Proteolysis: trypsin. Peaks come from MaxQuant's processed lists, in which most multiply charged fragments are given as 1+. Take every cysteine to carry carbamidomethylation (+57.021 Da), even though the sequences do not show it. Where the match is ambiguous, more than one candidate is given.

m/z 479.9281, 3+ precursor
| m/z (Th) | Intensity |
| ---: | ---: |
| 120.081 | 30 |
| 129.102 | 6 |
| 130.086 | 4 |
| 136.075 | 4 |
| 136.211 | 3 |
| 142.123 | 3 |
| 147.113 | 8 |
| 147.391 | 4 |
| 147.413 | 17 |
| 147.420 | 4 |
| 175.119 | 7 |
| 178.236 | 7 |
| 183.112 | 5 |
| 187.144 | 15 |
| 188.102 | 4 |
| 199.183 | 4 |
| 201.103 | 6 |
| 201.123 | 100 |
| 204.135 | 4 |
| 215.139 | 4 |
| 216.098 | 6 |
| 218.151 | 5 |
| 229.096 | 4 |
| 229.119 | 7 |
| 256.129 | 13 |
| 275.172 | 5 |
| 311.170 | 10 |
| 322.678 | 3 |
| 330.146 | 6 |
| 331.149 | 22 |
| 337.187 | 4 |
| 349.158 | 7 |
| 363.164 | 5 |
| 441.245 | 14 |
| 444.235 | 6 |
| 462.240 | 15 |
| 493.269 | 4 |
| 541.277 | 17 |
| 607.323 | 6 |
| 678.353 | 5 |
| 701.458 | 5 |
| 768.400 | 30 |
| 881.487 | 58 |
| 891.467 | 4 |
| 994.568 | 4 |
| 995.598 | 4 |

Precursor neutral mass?
1436.762 Da. Working: subtract the proton mass 1.00728 from the m/z, then multiply by 3.

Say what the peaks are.
147.113 y(1) +K, 204.135 y(2) +G, 275.172 y(3) +A, 541.277 y(5) +HE, 768.400 y(7) +NL, 881.487 y(8) +L, 441.245 y(8)^2+, 994.568 y(9) +I, 229.119 b(2) +DL, 129.102 y(1)-H2O, 130.086 y(1)-NH3, 201.123 a(2), 187.144 internal TI-CO, 188.102 internal NT-CO, 215.139 internal TI, 216.098 internal NT

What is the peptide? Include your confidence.
DLNTILNLHEAGK
How sure: 99%